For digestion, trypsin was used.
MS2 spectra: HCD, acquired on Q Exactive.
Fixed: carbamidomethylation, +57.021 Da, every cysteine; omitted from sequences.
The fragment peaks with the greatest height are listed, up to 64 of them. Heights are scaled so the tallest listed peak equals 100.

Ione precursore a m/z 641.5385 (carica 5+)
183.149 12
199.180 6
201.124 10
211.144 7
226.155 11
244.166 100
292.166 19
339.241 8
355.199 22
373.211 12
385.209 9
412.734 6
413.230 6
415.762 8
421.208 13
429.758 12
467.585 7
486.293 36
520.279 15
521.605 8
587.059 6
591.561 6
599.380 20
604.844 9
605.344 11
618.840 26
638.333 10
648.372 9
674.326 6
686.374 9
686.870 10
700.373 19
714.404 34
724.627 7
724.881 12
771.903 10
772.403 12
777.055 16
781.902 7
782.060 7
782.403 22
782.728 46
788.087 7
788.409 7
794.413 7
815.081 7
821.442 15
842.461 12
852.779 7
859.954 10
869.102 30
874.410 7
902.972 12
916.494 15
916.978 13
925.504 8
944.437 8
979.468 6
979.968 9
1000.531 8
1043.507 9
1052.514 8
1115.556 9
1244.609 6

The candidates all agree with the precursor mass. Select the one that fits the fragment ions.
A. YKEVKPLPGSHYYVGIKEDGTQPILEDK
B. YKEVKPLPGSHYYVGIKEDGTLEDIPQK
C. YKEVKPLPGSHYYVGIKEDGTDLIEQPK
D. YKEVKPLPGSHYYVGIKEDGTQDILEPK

D, that is, YKEVKPLPGSHYYVGIKEDGTQDILEPK.

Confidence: very strong
Peak annotations: 183.149 (int PL-CO) | 211.144 (int PL) | 226.155 (y2-H2O) | 244.166 (y2) | 292.166 (b2) | 339.241 (int KPL) | 355.199 (y3-H2O) | 373.211 (y3) | 412.734 (y7-H2O^2) | 421.208 (b3) | 429.758 (b7^2) | 486.293 (y4) | 520.279 (b4) | 521.605 (b13^3) | 599.380 (y5) | 618.840 (b11^2) | 648.372 (b5) | 700.373 (b12^2) | 714.404 (y6) | 771.903 (y14^2) | 772.403 (y14^2+i) | 781.902 (b13^2) | 782.728 (y21^3) | 821.442 (y15^2) | 842.461 (y7) | 852.779 (y23^3) | 859.954 (b15^2) | 869.102 (b23^3) | 902.972 (y16^2) | 916.494 (b16^2) | 925.504 (y8-H2O) | 1000.531 (y9) | 1115.556 (y10) | 1244.609 (y11)